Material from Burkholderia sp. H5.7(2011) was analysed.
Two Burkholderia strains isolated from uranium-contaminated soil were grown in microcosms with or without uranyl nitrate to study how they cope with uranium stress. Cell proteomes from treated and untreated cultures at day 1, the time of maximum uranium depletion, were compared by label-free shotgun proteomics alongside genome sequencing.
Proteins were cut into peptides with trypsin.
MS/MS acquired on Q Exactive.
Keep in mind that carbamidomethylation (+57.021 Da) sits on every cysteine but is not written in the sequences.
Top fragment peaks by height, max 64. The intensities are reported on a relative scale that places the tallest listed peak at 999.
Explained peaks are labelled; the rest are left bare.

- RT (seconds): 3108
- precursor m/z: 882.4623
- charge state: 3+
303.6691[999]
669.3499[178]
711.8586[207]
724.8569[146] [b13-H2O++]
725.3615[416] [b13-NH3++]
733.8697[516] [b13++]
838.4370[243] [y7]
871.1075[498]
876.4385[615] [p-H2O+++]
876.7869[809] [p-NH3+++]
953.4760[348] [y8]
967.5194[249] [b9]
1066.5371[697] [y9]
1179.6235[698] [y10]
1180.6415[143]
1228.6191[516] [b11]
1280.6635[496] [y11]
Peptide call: VGTRPEVEVFNHTIIDNATTLYR
Match confidence: 90%
Mods: none
Chemical formula: C117H185N33O37
Mass error: +1.6 ppm
Backbone bonds with an ion: 7 of 22
Precursor neutral mass: 2644.365 Da